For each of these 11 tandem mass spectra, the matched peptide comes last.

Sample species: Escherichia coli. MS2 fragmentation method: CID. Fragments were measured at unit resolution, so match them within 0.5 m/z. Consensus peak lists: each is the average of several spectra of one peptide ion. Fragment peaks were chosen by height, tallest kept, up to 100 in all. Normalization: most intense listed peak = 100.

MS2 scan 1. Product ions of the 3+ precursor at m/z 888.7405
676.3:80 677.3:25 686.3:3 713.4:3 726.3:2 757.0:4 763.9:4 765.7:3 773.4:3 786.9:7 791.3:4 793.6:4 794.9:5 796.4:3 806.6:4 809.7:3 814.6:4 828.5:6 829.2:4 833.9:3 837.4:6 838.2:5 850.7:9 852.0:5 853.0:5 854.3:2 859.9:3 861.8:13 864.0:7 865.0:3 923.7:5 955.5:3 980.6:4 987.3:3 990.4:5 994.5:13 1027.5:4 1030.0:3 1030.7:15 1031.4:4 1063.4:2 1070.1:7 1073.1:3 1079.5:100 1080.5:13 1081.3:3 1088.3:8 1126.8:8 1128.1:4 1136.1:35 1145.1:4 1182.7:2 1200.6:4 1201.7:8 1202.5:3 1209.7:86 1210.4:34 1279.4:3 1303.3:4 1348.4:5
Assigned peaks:
| m/z | ion |
|---|---|
| 713.4 | y6-H2O |
| 786.9 | y13(2+) |
| 990.4 | y8 |
| 1030.7 | y18(2+) |
| 1136.1 | y20(2+) |
| 1209.7 | y21(2+) |
| 1210.4 | b21(2+) |
Possible identities:
1. VM(ox)FNPGDTITSHDGWQMQVEEVK, probability 90%
Monoisotopic mass: 2663.1996 Da; Explained intensity: 29%; Protein match: RNA polymerase-associated protein RapA (rapA, P60240); Residues: 53-75; Stretches of unproven order: V1-M2, N4-P5, G6-T10, S11-W15, Q16-E21, V22-K23

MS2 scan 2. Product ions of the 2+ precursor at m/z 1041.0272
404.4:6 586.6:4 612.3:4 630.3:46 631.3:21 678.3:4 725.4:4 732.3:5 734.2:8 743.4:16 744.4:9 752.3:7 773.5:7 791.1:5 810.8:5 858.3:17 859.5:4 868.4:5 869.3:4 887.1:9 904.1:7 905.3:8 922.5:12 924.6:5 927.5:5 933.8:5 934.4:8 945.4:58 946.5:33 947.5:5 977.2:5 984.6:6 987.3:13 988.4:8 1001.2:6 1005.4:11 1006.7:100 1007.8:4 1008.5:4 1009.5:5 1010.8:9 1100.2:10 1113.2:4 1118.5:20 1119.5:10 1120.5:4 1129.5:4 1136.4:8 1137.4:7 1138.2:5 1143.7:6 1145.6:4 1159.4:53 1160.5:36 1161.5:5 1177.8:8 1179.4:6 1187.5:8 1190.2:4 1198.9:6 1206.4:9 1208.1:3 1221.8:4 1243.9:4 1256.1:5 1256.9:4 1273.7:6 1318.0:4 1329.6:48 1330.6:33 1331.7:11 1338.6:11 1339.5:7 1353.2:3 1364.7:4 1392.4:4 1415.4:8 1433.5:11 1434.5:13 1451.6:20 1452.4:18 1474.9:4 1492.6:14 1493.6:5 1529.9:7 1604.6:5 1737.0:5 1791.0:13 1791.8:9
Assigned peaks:
| m/z | ion |
|---|---|
| 612.3 | y6-H2O |
| 630.3 | y6 |
| 631.3 | y6 iso1 |
| 725.4 | y7-H2O |
| 734.2 | b6-H2O |
| 743.4 | y7 |
| 744.4 | y7 iso1 |
| 752.3 | b6 |
| 810.8 | y15(2+) |
| 858.3 | y8 |
| 868.4 | y16(2+) |
| 905.3 | b8-NH3 |
| 922.5 | b8 |
| 927.5 | y9-H2O |
| 945.4 | y9 |
| 946.5 | y9 iso1 |
| 1005.4 | b9-H2O |
| 1118.5 | b10-H2O |
| 1136.4 | b10 |
| 1137.4 | b10 iso1 |
| 1159.4 | y11 |
| 1160.5 | y11 iso1 |
| 1206.4 | b11-NH3 |
| 1329.6 | y13 |
| 1330.6 | y13 iso1 |
| 1338.6 | b12 |
| 1339.5 | b12 iso1 |
| 1433.5 | b13-H2O |
| 1434.5 | b13-NH3 |
| 1451.6 | b13 |
| 1452.4 | b13 iso1 |
| 1492.6 | y14 |
| 1493.6 | y14 iso1 |
| 1791.0 | b16 |
| 1791.8 | b16 iso1 |
Possible identities:
1. TLMDQYGLTLSDLPEIGSK, probability 99%
Monoisotopic mass: 2080.0398 Da; Explained intensity: 60%; Protein match: Antitoxin HigA (higA, P67701); Residues: 86-104; Stretches of unproven order: T1-M3, G7-L8, T9-L10, P14-I16, G17-K19

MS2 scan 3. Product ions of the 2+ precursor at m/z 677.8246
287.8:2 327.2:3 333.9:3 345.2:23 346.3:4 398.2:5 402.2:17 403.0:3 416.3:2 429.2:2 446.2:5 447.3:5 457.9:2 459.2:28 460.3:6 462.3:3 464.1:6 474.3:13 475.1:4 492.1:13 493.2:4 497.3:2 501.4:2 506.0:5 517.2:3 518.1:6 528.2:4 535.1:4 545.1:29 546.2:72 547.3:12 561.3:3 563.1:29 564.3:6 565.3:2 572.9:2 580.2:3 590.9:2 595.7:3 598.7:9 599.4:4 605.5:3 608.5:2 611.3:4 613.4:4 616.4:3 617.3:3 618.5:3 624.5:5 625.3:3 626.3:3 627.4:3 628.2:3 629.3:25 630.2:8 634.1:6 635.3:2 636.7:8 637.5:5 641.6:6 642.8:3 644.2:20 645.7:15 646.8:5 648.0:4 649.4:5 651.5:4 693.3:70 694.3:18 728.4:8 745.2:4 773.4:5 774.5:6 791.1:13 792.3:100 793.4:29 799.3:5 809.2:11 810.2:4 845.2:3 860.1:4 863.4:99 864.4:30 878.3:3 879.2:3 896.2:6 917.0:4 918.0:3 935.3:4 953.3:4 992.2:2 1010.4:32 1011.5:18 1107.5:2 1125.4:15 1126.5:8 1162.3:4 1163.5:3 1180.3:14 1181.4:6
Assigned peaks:
| m/z | ion |
|---|---|
| 345.2 | y3 |
| 402.2 | y4 |
| 459.2 | y5 |
| 460.3 | y5 iso1 |
| 464.1 | a5 |
| 474.3 | b5-H2O |
| 475.1 | b5-H2O iso1 |
| 492.1 | b5 |
| 493.2 | b5 iso1 |
| 528.2 | y6-H2O |
| 535.1 | a6 |
| 545.1 | b6-H2O |
| 546.2 | y6 |
| 547.3 | y6 iso1 |
| 563.1 | b6 |
| 598.7 | y12(2+) |
| 644.2 | b7-H2O |
| 693.3 | y7 |
| 694.3 | y7 iso1 |
| 791.1 | b8-H2O |
| 792.3 | y8 |
| 793.4 | y8 iso1 |
| 809.2 | b8 |
| 810.2 | b8 iso1 |
| 863.4 | y9 |
| 864.4 | y9 iso1 |
| 878.3 | b9-H2O |
| 879.2 | b9-H2O iso1 |
| 896.2 | b9 |
| 935.3 | b10-H2O |
| 953.3 | b10 |
| 1010.4 | y10 |
| 1011.5 | y10 iso1 |
| 1107.5 | y11-H2O |
| 1125.4 | y11 |
| 1126.5 | y11 iso1 |
| 1180.3 | b13 |
| 1181.4 | b13 iso1 |
Possible identities:
1. TGADFAVM(ox)SGGGIR, probability 99%
Monoisotopic mass: 1353.6347 Da; Explained intensity: 75%; Protein match: Protein UshA (ushA, P07024); Residues: 397-410; Stretches of unproven order: T1-G2, G12-I13

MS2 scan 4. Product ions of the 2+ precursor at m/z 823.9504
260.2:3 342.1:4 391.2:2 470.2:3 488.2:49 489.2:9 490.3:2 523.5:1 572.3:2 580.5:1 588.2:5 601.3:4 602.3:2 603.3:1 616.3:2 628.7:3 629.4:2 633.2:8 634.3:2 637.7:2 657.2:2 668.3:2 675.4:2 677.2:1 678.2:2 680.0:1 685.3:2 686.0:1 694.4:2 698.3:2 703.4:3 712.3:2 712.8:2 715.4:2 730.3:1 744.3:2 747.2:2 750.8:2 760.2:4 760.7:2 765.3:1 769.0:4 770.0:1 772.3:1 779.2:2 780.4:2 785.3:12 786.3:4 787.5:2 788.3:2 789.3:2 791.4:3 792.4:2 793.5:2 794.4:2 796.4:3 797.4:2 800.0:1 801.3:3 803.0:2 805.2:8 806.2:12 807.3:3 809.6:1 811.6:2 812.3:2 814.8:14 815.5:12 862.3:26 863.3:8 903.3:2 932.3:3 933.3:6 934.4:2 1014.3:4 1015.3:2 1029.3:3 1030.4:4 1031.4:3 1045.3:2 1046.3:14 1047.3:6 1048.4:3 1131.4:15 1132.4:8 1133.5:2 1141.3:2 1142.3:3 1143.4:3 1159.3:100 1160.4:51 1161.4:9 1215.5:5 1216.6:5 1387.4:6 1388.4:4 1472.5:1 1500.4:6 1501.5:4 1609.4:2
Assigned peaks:
| m/z | ion |
|---|---|
| 260.2 | y2 |
| 488.2 | y4 |
| 489.2 | y4 iso1 |
| 601.3 | y5 |
| 602.3 | y5 iso1 |
| 633.2 | b5 |
| 634.3 | b5 iso1 |
| 785.3 | y7 |
| 786.3 | y7 iso1 |
| 814.8 | precursor-H2O(2+) |
| 862.3 | b8 |
| 863.3 | b8 iso1 |
| 933.3 | b9 |
| 934.4 | b9 iso1 |
| 1014.3 | y10 |
| 1015.3 | y10 iso1 |
| 1029.3 | b10-NH3 |
| 1046.3 | b10 |
| 1047.3 | b10 iso1 |
| 1131.4 | a11 |
| 1142.3 | b11-NH3 |
| 1159.3 | b11 |
| 1160.4 | b11 iso1 |
| 1387.4 | b13 |
| 1388.4 | b13 iso1 |
Possible identities:
1. RFSLEGGDALIPMLK, probability 99%
Monoisotopic mass: 1645.8862 Da; Explained intensity: 63%; Protein match: 2-oxoglutarate dehydrogenase E1 component (sucA, P0AFG3); Residues: 226-240; Stretches of unproven order: R1-E5, G6-D8, P12-M13, L14-K15

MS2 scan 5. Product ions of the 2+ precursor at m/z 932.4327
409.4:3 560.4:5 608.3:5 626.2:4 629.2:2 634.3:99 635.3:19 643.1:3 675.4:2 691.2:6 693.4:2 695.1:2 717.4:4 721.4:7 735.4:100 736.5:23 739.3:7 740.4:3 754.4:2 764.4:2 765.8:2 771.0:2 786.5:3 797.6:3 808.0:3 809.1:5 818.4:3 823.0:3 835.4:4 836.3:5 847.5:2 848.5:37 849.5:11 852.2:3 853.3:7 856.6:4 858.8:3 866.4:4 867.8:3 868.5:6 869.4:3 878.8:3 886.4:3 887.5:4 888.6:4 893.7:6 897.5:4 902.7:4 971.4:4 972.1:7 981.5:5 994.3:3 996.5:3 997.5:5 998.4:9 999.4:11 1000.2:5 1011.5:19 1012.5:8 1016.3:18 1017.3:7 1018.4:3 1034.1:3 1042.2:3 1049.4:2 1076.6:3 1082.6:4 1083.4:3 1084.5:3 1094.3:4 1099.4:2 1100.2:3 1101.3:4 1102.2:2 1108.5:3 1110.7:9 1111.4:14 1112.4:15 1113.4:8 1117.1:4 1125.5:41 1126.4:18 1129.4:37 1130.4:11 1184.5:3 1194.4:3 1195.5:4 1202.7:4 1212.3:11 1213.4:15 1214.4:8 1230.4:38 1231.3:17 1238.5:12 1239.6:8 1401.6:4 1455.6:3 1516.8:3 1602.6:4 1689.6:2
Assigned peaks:
| m/z | ion |
|---|---|
| 626.2 | b5 |
| 634.3 | y5 |
| 635.3 | y5 iso1 |
| 717.4 | y6-H2O |
| 735.4 | y6 |
| 736.5 | y6 iso1 |
| 739.3 | b6 |
| 740.4 | b6 iso1 |
| 836.3 | b7-NH3 |
| 848.5 | y7 |
| 849.5 | y7 iso1 |
| 853.3 | b7 |
| 998.4 | b8-H2O |
| 999.4 | b8-NH3 |
| 1011.5 | y8 |
| 1012.5 | y8 iso1 |
| 1016.3 | b8 |
| 1017.3 | b8 iso1 |
| 1108.5 | y9-NH3 |
| 1111.4 | b9-H2O |
| 1112.4 | b9-NH3 |
| 1113.4 | b9-NH3 iso1 |
| 1125.5 | y9 |
| 1126.4 | y9 iso1 |
| 1129.4 | b9 |
| 1130.4 | b9 iso1 |
| 1213.4 | b10-NH3 |
| 1214.4 | b10-NH3 iso1 |
| 1230.4 | b10 |
| 1231.3 | b10 iso1 |
| 1238.5 | y10 |
| 1239.6 | y10 iso1 |
| 1401.6 | y11 |
| 1455.6 | b12 |
| 1602.6 | b13 |
| 1689.6 | b14 |
Possible identities:
1. SMEDYINYITPQFSR, probability 99%
Monoisotopic mass: 1862.8509 Da; Explained intensity: 73%; Protein match: Probable phosphoribulokinase (prkB, P0AEX5); Residues: 186-200; Stretches of unproven order: S1-D4, P11-Q12

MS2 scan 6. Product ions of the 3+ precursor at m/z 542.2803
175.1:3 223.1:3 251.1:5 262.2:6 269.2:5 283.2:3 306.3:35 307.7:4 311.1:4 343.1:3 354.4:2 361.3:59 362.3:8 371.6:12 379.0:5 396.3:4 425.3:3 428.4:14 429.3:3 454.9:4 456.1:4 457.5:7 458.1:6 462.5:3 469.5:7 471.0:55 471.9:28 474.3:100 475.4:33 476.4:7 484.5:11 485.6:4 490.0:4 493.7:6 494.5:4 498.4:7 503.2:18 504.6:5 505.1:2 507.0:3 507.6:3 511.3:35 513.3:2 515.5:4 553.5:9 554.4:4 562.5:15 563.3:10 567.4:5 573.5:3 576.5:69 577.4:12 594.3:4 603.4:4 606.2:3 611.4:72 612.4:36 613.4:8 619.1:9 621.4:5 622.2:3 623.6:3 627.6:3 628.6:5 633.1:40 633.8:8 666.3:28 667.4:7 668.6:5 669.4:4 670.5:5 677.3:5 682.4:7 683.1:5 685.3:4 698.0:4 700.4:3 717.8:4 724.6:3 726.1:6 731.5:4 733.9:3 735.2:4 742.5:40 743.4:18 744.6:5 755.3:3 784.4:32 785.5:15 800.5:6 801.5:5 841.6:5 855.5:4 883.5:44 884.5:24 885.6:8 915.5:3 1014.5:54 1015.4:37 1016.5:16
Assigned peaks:
| m/z | ion |
|---|---|
| 175.1 | y1 |
| 262.2 | y2 |
| 306.3 | y5(2+) |
| 361.3 | y3 |
| 362.3 | y3 iso1 |
| 371.6 | y6(2+) |
| 471.0 | y11(3+) |
| 474.3 | y4 |
| 475.4 | y4 iso1 |
| 484.5 | b12(3+) |
| 503.2 | y8(2+) |
| 576.5 | b9(2+) |
| 611.4 | y5 |
| 612.4 | y5 iso1 |
| 619.1 | y10-H2O(2+) |
| 621.4 | b5 |
| 633.1 | b10(2+) |
| 682.4 | b11(2+) |
| 742.5 | y6 |
| 743.4 | y6 iso1 |
| 784.4 | b6 |
| 785.5 | b6 iso1 |
| 841.6 | y7 |
| 883.5 | b7 |
| 884.5 | b7 iso1 |
| 1014.5 | b8 |
| 1015.4 | b8 iso1 |
Possible identities:
1. VDRYSYVMHLVSR, probability 99%
Monoisotopic mass: 1623.8191 Da; Explained intensity: 66%; Protein match: Anthranilate synthase component 1 (trpE, P00895); Residues: 390-402; Stretches of unproven order: V1-D2, R3-S5

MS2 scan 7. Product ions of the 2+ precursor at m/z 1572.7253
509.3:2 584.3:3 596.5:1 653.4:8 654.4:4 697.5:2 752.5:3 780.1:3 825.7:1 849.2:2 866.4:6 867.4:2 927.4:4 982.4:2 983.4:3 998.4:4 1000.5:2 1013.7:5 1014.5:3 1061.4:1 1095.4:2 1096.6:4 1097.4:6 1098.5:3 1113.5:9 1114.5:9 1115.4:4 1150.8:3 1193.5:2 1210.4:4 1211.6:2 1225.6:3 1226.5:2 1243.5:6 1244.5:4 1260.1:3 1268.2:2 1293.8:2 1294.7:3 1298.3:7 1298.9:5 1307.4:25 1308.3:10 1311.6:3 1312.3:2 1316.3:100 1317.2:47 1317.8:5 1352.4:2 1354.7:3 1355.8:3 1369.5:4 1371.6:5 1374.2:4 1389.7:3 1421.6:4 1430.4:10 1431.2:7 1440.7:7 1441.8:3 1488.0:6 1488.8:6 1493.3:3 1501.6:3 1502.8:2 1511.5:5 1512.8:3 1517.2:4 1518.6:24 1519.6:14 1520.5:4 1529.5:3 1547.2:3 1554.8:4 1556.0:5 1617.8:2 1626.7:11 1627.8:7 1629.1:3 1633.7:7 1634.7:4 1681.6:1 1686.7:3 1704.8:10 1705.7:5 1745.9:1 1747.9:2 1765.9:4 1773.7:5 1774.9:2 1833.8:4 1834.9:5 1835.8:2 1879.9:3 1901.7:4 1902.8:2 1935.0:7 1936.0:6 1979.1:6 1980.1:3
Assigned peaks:
| m/z | ion |
|---|---|
| 509.3 | y5 |
| 653.4 | y7 |
| 654.4 | y7 iso1 |
| 752.5 | y8 |
| 866.4 | y9 |
| 867.4 | y9 iso1 |
| 982.4 | b9 |
| 1096.6 | y11-H2O |
| 1114.5 | y11 |
| 1115.4 | y11 iso1 |
| 1210.4 | b11 |
| 1211.6 | b11 iso1 |
| 1225.6 | y12-H2O |
| 1243.5 | y12 |
| 1244.5 | y12 iso1 |
| 1307.4 | y24-H2O(2+) |
| 1311.6 | b12 |
| 1316.3 | y24(2+) |
| 1371.6 | y13 |
| 1430.4 | y26(2+) |
| 1440.7 | b13 |
| 1441.8 | b13 iso1 |
| 1501.6 | y14-NH3 |
| 1518.6 | y14 |
| 1519.6 | y14 iso1 |
| 1626.7 | b15 |
| 1627.8 | b15 iso1 |
| 1633.7 | y15 |
| 1634.7 | y15 iso1 |
| 1686.7 | y16-H2O |
| 1704.8 | y16 |
| 1705.7 | y16 iso1 |
| 1773.7 | b16 |
| 1833.8 | y17 |
| 1834.9 | y17 iso1 |
| 1901.7 | b17 |
| 1902.8 | b17 iso1 |
Possible identities:
1. VADLDPSFHDLTEADFQETFNVGSFASGK, probability 99%
Monoisotopic mass: 3143.4360 Da; Explained intensity: 55%; Protein match: 2-oxoglutarate dehydrogenase E1 component (sucA, P0AFG3); Residues: 120-148; Stretches of unproven order: V1-D3, L4-D5, P6-H9, D10-L11, T19-F20, G23-S24, F25-K29

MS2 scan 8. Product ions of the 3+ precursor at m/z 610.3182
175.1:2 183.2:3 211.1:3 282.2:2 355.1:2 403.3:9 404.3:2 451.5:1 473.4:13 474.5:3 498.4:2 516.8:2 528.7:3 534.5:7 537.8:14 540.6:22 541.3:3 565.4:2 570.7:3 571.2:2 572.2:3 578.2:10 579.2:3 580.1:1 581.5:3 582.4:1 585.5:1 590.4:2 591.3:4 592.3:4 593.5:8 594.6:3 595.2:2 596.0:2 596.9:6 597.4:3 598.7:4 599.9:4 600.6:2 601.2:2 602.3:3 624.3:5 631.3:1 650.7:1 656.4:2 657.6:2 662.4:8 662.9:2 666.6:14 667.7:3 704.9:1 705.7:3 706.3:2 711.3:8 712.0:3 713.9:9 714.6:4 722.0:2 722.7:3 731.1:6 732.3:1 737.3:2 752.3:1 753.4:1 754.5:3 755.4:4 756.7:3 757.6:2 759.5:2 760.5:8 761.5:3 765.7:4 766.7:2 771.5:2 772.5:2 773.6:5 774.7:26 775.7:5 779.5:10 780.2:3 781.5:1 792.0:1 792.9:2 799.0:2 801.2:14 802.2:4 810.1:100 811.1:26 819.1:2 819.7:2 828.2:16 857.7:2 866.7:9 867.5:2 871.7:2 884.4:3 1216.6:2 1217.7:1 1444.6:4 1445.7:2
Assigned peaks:
| m/z | ion |
|---|---|
| 183.2 | a2 |
| 211.1 | b2 |
| 403.3 | y3 |
| 404.3 | y3 iso1 |
| 473.4 | y8(2+) |
| 537.8 | y9(2+) |
| 540.6 | y14(3+) |
| 578.2 | y15(3+) |
| 599.9 | b11(2+) |
| 602.3 | y10(2+) |
| 656.4 | b12(2+) |
| 666.6 | y11(2+) |
| 713.9 | b13(2+) |
| 731.1 | y12(2+) |
| 737.3 | b7-H2O |
| 755.4 | b7 |
| 774.7 | y13(2+) |
| 801.2 | y14-H2O(2+) or y14-NH3(2+) |
| 810.1 | y14(2+) |
| 828.2 | b15(2+) |
| 866.7 | y15(2+) |
| 884.4 | b8 |
Possible identities:
1. PIASEKEEGTRLDLDR, probability 99%
Monoisotopic mass: 1827.9327 Da; Explained intensity: 54%; Protein match: Small ribosomal subunit protein bS16 (rpsP, P0A7T3); Residues: 41-56; Stretches of unproven order: G9-R11, L14-D15

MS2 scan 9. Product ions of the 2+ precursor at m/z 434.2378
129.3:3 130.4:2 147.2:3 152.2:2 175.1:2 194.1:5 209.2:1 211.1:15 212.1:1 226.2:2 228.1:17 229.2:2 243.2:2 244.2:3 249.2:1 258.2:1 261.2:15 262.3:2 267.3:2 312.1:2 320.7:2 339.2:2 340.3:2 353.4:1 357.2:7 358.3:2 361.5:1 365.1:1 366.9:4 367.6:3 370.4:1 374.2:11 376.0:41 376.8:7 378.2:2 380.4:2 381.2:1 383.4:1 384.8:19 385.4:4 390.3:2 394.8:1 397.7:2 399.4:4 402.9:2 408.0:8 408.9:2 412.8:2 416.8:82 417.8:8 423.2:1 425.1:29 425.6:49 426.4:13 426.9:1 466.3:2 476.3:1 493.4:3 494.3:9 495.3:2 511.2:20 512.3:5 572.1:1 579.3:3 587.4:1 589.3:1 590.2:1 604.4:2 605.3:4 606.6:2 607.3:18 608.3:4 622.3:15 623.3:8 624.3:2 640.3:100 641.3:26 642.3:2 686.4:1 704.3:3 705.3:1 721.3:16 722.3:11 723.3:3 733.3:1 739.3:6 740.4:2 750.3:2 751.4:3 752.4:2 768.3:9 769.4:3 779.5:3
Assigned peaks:
| m/z | ion |
|---|---|
| 147.2 | y1 |
| 211.1 | b2-NH3 |
| 228.1 | b2 |
| 261.2 | y2 |
| 374.2 | y3 |
| 384.8 | y6(2+) |
| 425.6 | precursor-H2O(2+) |
| 494.3 | b4 |
| 495.3 | b4 iso1 |
| 511.2 | y4 |
| 512.3 | y4 iso1 |
| 579.3 | a5 |
| 607.3 | b5 |
| 608.3 | b5 iso1 |
| 622.3 | y5-H2O |
| 640.3 | y5 |
| 641.3 | y5 iso1 |
| 704.3 | b6-NH3 |
| 705.3 | b6-NH3 iso1 |
| 721.3 | b6 |
| 751.4 | y6-NH3 |
| 752.4 | y6-NH3 iso1 |
| 768.3 | y6 |
| 769.4 | y6 iso1 |
Possible identities:
1. VQEHLNK, probability 99%
Monoisotopic mass: 866.4610 Da; Explained intensity: 52%; Protein match: Potassium binding protein Kbp (kbp, P0ADE6); Residues: 31-37; Stretches of unproven order: none

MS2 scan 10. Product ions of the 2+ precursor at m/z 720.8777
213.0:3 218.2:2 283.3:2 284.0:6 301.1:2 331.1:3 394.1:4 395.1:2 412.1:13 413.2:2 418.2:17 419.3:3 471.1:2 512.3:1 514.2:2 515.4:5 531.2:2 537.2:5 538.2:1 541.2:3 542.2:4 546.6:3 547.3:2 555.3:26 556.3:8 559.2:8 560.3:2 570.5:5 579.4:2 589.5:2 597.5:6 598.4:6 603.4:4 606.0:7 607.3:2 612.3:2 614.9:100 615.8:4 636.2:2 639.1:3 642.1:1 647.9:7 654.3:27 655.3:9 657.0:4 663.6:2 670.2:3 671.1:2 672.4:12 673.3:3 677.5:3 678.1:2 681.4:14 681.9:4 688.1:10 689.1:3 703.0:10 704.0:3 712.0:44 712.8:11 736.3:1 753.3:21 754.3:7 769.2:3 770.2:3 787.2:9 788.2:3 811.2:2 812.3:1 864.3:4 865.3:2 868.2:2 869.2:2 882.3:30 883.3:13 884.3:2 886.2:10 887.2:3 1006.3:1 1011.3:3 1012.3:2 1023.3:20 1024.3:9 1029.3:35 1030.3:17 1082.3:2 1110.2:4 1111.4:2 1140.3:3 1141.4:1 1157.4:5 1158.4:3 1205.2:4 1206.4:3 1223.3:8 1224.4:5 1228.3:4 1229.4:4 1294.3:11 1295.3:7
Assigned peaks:
| m/z | ion |
|---|---|
| 213.0 | b2 |
| 284.0 | b3 |
| 331.1 | y3 |
| 394.1 | b4-H2O |
| 412.1 | b4 |
| 413.2 | b4 iso1 |
| 418.2 | y4 |
| 419.3 | y4 iso1 |
| 531.2 | a5 |
| 537.2 | y5-H2O |
| 541.2 | b5-H2O |
| 542.2 | b5-NH3 |
| 555.3 | y5 |
| 556.3 | y5 iso1 |
| 559.2 | b5 |
| 560.3 | b5 iso1 |
| 614.9 | y11(2+) |
| 636.2 | y6-H2O |
| 654.3 | y6 |
| 655.3 | y6 iso1 |
| 670.2 | b6-H2O |
| 672.4 | y12(2+) |
| 688.1 | b6 |
| 689.1 | b6 iso1 |
| 712.0 | precursor-H2O(2+) |
| 753.3 | y7 |
| 754.3 | y7 iso1 |
| 769.2 | b7-H2O |
| 787.2 | b7 |
| 788.2 | b7 iso1 |
| 864.3 | y8-H2O |
| 868.2 | b8-H2O |
| 882.3 | y8 |
| 883.3 | y8 iso1 |
| 886.2 | b8 |
| 887.2 | b8 iso1 |
| 1011.3 | y9-H2O |
| 1023.3 | b9 |
| 1024.3 | b9 iso1 |
| 1029.3 | y9 |
| 1030.3 | y9 iso1 |
| 1157.4 | y10 |
| 1158.4 | y10 iso1 |
| 1223.3 | b11 |
| 1224.4 | b11 iso1 |
| 1294.3 | b12 |
| 1295.3 | b12 iso1 |
Possible identities:
1. PDAQFEVVHSLAK, probability 99%
Monoisotopic mass: 1439.7409 Da; Explained intensity: 75%; Protein match: Aspartate--ammonia ligase (asnA, P00963); Residues: 63-75; Stretches of unproven order: none

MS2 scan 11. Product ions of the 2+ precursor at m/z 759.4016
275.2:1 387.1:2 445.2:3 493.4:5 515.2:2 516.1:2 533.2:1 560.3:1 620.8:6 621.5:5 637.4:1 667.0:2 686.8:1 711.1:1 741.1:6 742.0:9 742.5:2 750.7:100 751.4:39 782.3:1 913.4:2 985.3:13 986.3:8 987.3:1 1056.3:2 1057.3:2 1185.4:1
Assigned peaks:
| m/z | ion |
|---|---|
| 275.2 | y3 |
| 445.2 | y5 |
| 493.4 | y10(2+) |
| 560.3 | y6 |
| 750.7 | precursor-H2O(2+) |
| 985.3 | y10 |
| 986.3 | y10 iso1 |
| 1056.3 | b10-NH3 |
| 1057.3 | b10-NH3 iso1 |
Possible identities:
1. QGFAEPSLKDAVAGK, probability 99%
Monoisotopic mass: 1516.7886 Da; Explained intensity: 62%; Protein match: Glutamine--tRNA ligase (glnS, P00962); Residues: 501-515; Stretches of unproven order: Q1-E5, P6-K9, A11-V12, A13-K15